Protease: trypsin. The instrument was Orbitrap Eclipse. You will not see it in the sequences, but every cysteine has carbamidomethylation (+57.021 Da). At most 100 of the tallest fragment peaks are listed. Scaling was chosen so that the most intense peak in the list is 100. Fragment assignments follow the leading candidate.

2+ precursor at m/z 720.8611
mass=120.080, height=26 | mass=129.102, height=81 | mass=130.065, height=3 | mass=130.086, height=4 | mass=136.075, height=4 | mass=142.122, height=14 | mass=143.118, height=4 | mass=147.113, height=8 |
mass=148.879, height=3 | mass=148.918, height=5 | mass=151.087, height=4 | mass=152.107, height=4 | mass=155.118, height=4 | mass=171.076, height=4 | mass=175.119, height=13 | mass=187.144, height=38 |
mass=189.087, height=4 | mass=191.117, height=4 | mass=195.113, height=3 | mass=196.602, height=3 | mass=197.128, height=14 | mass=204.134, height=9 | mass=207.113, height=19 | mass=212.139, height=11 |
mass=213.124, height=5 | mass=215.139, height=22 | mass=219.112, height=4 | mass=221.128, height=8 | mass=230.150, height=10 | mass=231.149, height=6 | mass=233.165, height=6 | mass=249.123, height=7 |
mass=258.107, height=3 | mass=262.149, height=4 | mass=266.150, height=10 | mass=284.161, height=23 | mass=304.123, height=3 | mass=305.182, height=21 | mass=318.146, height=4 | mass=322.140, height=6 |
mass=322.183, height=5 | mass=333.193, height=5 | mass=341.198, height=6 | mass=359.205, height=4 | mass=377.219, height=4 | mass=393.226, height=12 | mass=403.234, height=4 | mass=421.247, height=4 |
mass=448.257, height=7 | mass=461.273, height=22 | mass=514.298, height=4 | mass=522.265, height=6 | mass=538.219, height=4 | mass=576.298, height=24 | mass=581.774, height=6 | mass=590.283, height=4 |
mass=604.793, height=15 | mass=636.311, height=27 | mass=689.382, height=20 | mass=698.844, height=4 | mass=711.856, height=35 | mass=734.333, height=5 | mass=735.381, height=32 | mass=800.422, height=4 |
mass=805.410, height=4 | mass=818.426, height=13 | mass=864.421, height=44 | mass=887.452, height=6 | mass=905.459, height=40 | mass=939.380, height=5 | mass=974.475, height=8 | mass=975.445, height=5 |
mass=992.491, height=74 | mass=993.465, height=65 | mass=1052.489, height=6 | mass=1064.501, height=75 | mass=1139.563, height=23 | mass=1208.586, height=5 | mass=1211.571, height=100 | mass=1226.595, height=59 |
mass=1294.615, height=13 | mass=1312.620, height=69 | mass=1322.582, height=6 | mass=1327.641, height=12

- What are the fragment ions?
  y1 +R (175.119), y3 +AF (393.226), y4 +E (522.265), y5 +N (636.311), y6 +V (735.381), y7 +E (864.421), y8 +E (993.465), y9 +A (1064.501), y10 +F (1211.571), y11 +T (1312.620), b2 +KT (230.150), b3 +F (377.219), b4 +A (448.257), b7 +EEV (805.410), y8-H2O (975.445), y11-H2O (1294.615), b2-H2O (212.139), b2-NH3 (213.124), b3-H2O (359.205), parent-H2O²⁺ (711.856), int(FA-CO) (191.117), int(FA) (219.112), int(TF-CO) (221.128), int(TF) (249.123), imm F (120.080)

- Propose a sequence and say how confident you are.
  KTFAEEVNEAFR
Chance of being right: 0.99